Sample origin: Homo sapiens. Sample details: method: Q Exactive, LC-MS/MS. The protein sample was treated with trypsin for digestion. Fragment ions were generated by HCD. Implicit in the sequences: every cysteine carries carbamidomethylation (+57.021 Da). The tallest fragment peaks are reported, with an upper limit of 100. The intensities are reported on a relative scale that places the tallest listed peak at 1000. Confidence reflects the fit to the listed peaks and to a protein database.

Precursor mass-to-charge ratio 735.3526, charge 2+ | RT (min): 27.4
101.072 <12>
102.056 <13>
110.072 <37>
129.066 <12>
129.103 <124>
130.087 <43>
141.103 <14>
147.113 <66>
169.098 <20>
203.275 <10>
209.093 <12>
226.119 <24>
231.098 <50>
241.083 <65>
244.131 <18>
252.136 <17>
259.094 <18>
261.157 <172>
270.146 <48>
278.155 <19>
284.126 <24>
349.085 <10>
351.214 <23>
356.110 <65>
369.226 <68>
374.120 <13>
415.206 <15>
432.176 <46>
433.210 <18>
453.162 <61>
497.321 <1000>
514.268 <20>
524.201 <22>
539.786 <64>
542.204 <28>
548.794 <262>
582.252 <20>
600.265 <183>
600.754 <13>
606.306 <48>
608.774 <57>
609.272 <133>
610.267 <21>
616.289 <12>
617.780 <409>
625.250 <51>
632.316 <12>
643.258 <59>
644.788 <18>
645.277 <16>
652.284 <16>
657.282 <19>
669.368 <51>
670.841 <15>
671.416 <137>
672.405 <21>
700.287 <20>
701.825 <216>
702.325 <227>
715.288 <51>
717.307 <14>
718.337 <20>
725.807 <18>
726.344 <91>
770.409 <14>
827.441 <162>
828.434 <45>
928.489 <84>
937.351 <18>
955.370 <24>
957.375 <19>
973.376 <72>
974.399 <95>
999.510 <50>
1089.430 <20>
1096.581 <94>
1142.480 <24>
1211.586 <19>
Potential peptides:
1) EEDPATGTGDPPRK 99%
Mods: none; Molecular formula: C60H96N18O25; Precursor error: +7.6 ppm; Backbone bonds with an ion: 8 of 13; Source protein: Ubiquitin carboxyl-terminal hydrolase 5 (USP5, P45974); Residues: 81-94; Taxon: Homo sapiens; Observed mass: 1468.691 Da; Order not fixed by the main ion series: P4-A5, G9-D10, P11-R13
Marked peaks:
* 147.113 = y1
* 497.321 = y4
* 669.368 = y6
* 827.441 = y8
* 928.489 = y9
* 1096.581 = y11
* 548.794 = y11 2+
* 606.306 = y12 2+
* 259.094 = b2
* 374.120 = b3
* 643.258 = b6
* 700.287 = b7
* 973.376 = b10
* 129.103 = y1-H2O
* 130.087 = y1-NH3
* 539.786 = y11-H2O 2+
* 241.083 = b2-H2O
* 356.110 = b3-H2O
* 453.162 = b4-H2O
* 524.201 = b5-H2O
* 625.250 = b6-H2O
* 955.370 = b10-H2O
* 102.056 = a1
* 231.098 = a2
* 726.344 = precursor-H2O 2+
* 141.103 = internal PA-CO
* 169.098 = internal PA
* 252.136 = internal PAT-H2O
* 270.146 = internal PAT
* 284.126 = internal DPA
* 351.214 = internal PPR